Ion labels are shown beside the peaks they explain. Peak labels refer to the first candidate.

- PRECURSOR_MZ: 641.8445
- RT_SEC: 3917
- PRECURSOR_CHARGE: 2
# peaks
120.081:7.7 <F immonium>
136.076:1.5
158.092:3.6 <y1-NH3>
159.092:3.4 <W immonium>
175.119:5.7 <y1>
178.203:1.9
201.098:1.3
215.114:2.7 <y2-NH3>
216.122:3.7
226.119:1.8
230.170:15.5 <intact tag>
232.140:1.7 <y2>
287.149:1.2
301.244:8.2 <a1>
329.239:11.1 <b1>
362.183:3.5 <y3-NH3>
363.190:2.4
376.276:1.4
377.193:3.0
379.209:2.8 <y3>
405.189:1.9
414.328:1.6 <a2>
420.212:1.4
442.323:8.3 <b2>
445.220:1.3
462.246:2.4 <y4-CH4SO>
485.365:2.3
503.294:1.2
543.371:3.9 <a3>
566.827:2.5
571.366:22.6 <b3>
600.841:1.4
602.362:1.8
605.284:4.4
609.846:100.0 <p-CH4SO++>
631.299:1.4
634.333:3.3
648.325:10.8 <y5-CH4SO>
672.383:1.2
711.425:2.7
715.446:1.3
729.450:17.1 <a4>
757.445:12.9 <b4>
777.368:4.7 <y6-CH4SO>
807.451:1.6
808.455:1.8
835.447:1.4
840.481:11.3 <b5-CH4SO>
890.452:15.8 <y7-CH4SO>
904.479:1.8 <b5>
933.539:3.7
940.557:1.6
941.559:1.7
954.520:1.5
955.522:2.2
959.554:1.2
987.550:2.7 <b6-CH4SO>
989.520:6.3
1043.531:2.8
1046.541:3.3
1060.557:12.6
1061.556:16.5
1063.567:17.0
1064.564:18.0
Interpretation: (tmt)-VLEWM(ox)FGR
Chance of being right: 99%
Calculated monoisotopic mass: 1281.6743 Da | Share of listed intensity explained: 67% | Bonds covered: 7 of 7 | Protein: Phosphoenolpyruvate carboxykinase, cytosolic [GTP] (Pck1, Q9Z2V4) | Residues the ladder does not order: none

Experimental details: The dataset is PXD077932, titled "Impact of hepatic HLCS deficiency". The sample analysed here came from Mus musculus. The proteins underwent trypsin digestion. Spectra were recorded on Orbitrap Fusion Lumos using HCD fragmentation.